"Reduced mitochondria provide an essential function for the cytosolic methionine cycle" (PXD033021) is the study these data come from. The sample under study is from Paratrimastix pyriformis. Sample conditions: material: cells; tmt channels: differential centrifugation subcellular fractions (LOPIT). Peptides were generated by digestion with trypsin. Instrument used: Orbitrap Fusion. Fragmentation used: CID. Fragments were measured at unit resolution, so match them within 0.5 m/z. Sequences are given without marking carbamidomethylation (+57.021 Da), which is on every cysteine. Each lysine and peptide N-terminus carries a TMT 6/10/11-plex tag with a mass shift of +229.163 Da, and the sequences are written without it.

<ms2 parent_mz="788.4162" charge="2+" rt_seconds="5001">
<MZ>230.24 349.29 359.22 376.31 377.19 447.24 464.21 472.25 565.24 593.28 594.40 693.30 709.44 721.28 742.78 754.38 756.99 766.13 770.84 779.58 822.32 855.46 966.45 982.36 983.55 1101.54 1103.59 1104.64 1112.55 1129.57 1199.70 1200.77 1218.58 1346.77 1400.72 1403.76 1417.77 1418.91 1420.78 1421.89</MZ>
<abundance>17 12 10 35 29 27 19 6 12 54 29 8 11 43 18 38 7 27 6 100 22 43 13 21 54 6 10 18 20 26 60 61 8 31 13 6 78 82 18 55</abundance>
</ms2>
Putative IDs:
1. FSEQTCFAK	very strong, 99%
Molecular formula: C65[13C]8H112N14[15N]2O20S; Mass error: +0.6 ppm; Intensity explained: 59%; Protein: Membrane-associated protein (PAPYR_1043, A0ABQ8UVC9); Location: 672-680; Protein's organism: Paratrimastix pyriformis; Observed mass: 1574.818 Da; Order not shown by the fragments: none
Marked peaks: {"a_1": 349.29, "y_1-17": 359.22, "y_1": 376.31, "y_2": 447.24, "b_2": 464.21, "a_3": 565.24, "b_3": 593.28, "a_4": 693.30, "b_4": 721.28, "y_4": 754.38, "parent-18^2": 779.58, "b_5": 822.32, "y_5": 855.46, "y_6-17": 966.45, "b_6": 982.36, "y_6": 983.55, "a_7": 1101.54, "y_7": 1112.55, "b_7": 1129.57, "y_8": 1199.70, "b_8": 1200.77}